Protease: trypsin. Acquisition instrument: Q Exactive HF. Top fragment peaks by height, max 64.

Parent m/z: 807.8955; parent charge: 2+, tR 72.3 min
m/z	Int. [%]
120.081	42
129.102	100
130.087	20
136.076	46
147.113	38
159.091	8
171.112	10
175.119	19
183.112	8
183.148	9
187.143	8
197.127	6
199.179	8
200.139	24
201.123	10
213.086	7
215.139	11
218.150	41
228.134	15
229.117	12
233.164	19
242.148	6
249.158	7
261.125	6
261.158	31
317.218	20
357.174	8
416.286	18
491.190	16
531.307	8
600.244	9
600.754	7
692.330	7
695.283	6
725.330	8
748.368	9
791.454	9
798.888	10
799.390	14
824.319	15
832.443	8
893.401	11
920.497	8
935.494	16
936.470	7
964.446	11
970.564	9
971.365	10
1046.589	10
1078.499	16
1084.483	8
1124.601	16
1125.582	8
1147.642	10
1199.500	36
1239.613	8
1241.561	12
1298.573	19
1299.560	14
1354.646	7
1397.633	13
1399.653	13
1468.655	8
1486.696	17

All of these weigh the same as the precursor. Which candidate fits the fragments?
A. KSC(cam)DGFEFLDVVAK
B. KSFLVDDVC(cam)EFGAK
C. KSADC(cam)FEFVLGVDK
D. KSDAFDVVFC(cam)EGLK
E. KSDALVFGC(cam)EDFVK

Best fit: A

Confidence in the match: 99%
Matched peaks: 147.113 (y1), 218.150 (y2), 317.218 (y3), 416.286 (y4), 531.307 (y5), 791.454 (y7), 920.497 (y8), 1124.601 (y10), 1239.613 (y11), 1399.653 (y12), 1486.696 (y13), 491.190 (b4), 695.283 (b6), 824.319 (b7), 1084.483 (b9), 1199.500 (b10), 600.244 (b10^2+), 1298.573 (b11), 1397.633 (b12), 1468.655 (b13), 129.102 (y1-H2O), 130.087 (y1-NH3), 200.139 (y2-H2O), 201.123 (y2-NH3), 798.888 (precursor-H2O^2+), 799.390 (precursor-NH3^2+), 171.112 (internal-VA), 229.117 (internal-LD), 233.164 (internal-FL-CO), 261.158 (internal-FL), 120.081 (immonium F)